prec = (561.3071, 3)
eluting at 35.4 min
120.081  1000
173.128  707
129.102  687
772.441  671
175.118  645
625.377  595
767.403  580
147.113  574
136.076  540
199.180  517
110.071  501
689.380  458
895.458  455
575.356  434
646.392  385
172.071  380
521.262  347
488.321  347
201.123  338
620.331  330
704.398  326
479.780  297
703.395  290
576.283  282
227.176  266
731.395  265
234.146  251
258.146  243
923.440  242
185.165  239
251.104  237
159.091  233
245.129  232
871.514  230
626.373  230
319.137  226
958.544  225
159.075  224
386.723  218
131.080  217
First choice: KNPGPAQETLAPFIAK
Confidence: fairly confident, 90%
Monoisotopic mass: 1680.9199 Da | Intensity explained: 27% | Backbone bonds with an ion: 4 of 15 | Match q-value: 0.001 | From protein: Zinc finger protein 185 with LIM domain (ZNF185, A0A3Q1LPY2) | Neutral mass: 1680.899 Da | Order not fixed by the main ion series: K1-T9, P12-A15
Marked peaks: 120.081 -> imm F, 129.102 -> y1-H2O, 147.113 -> y1, 201.123 -> y2-NH3, 575.356 -> y5, 646.392 -> y6, 895.458 -> a9, 923.440 -> b9

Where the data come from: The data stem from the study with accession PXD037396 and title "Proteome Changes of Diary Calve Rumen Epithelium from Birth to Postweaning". Taxon: Bos taurus. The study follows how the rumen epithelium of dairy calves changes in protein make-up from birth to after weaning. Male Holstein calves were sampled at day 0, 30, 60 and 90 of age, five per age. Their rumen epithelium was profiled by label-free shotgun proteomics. The sample: strain: Holstein; material: rumen epithelium. The proteins underwent trypsin digestion. Spectra were acquired by HCD fragmentation; the instrument was Q Exactive HF.